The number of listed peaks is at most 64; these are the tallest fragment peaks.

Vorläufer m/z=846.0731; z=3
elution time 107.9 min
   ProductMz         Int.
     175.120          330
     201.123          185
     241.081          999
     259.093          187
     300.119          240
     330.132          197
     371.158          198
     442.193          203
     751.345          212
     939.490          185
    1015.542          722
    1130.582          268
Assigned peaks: b2-H2O = 241.081; y9 = 1015.542; y1 = 175.120; y10 = 1130.582; int. PSD = 300.119; int. PSDAA = 442.193; int. DAPS = 371.158; b3 = 330.132; b2 = 259.093
Assignment: [+42.0106]-TDAPSDAAPDLGPGVDPEDLATTLR
Estimated probability: 0.60
Other candidates: anything else 0.40

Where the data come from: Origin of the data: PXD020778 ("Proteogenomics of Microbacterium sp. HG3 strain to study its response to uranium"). The sample was taken from Microbacterium sp. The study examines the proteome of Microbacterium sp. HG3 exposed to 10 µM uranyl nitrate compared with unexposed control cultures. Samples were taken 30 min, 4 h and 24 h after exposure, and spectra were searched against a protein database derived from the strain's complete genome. The sample: strain: HG3. The proteins were cleaved with trypsin. The peptides were measured on Q Exactive HF.